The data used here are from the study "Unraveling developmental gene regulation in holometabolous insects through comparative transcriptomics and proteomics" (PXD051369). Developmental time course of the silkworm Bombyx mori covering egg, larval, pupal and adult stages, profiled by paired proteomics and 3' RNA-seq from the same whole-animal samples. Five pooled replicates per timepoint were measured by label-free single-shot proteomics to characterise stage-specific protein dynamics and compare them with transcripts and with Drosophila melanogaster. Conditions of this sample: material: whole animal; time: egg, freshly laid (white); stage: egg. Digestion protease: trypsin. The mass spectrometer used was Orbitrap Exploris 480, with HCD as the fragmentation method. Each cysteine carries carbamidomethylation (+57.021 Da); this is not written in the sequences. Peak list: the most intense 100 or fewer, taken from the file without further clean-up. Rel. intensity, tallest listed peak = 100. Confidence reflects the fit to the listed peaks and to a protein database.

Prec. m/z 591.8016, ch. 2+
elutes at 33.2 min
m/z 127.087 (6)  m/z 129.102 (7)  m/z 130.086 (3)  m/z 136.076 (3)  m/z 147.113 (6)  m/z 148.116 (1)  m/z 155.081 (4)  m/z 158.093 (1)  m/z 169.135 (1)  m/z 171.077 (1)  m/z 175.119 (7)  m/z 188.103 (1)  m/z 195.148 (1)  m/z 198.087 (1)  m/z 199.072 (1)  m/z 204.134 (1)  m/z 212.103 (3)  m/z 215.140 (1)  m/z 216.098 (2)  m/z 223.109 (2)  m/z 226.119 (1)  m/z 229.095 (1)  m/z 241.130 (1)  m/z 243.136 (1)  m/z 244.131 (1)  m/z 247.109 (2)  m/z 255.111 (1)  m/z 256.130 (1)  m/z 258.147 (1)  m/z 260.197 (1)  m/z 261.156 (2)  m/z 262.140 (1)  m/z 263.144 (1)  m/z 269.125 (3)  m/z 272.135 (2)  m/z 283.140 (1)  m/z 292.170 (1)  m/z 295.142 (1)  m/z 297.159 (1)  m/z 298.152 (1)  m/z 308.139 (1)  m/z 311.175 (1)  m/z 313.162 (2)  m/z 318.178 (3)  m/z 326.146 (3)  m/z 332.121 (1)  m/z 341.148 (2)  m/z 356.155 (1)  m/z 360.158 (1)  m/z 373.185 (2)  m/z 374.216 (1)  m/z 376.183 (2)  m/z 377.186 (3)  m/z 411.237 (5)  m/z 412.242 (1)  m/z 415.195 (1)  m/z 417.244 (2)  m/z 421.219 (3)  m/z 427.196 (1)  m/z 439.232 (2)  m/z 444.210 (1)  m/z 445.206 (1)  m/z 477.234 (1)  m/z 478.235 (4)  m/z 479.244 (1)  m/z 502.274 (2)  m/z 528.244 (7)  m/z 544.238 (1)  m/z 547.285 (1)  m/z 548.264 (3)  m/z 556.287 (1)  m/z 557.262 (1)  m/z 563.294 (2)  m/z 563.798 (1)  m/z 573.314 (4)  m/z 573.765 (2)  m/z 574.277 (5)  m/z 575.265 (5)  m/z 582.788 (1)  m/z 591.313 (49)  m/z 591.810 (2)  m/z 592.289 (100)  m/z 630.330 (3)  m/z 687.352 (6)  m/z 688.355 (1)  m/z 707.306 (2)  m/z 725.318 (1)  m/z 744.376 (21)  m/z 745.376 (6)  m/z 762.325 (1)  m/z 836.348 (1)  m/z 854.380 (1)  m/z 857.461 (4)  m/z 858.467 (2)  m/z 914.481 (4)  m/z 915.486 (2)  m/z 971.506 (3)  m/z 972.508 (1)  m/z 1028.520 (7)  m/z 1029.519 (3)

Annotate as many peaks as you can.
  127.087 a2
  155.081 b2
  158.093 y1-17
  175.119 y1
  212.103 b3
  241.130 a4
  269.125 b4
  298.152 a5
  308.139 b5-18
  326.146 b5
  374.216 y4
  411.237 a6
  412.242 a6 13C
  421.219 b6-18
  439.232 b6
  478.235 b7-18
  502.274 y6
  556.287 y7-17
  563.294 y15^2
  563.798 y15^2 13C
  573.314 y7
  582.788 precursor-18^2
  630.330 y8
  687.352 y9
  688.355 y9 13C
  744.376 y10
  745.376 y10 13C
  857.461 y11
  858.467 y11 13C
  914.481 y12
  915.486 y12 13C
  971.506 y13
  972.508 y13 13C
  1028.520 y14
  1029.519 y14 13C

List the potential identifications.
GPGGGLGGGAGAGAAR
Confidence in the match: 99%
Not ruled out: none in contention

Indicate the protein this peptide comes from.
Integrator complex subunit 1 (A0A8R2M8R2), residues 1660 to 1675 (other genes whose proteins hold it: 3).